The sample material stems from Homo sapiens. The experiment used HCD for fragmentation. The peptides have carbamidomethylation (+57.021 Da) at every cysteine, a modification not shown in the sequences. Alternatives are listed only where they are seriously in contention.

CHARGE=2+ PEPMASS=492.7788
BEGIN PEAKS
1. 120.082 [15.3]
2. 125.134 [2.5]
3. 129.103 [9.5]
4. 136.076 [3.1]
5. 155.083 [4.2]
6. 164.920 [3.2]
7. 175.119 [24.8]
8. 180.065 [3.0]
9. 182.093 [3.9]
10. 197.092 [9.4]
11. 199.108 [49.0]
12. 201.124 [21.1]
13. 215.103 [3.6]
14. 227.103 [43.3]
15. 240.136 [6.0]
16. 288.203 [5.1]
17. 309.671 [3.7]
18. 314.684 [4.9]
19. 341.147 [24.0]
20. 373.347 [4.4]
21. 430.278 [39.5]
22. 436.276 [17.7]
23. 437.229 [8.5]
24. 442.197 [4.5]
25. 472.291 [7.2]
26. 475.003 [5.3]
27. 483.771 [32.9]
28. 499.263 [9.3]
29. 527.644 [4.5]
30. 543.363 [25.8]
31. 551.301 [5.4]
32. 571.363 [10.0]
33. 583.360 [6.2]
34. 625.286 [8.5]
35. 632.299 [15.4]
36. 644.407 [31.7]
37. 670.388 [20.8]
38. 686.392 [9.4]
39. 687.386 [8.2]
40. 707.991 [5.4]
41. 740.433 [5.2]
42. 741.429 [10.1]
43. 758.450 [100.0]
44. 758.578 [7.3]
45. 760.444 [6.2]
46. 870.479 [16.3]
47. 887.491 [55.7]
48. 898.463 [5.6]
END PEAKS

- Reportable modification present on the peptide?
  Modifications to report: none.

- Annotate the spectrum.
  - y1 +R, 175.119
- y2 +I, 288.203
- y4 +AA, 430.278
- y5 +L, 543.363
- y6 +T, 644.407
- y7 +N, 758.450
- y8 +E, 887.491
- b2 +PE, 227.103
- b3 +N, 341.147
- b4 +T, 442.197
- y7-NH3, 741.429
- y8-NH3, 870.479
- a2, 199.108
- precursor-H2O++, 483.771

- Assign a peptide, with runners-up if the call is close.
  PENTLAAIR
Estimated probability: 99%
Other possibilities: -

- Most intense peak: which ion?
  Ion: y7. m/z: 758.450. Corresponds to the last 7 residues (NTLAAIR), charge 1+.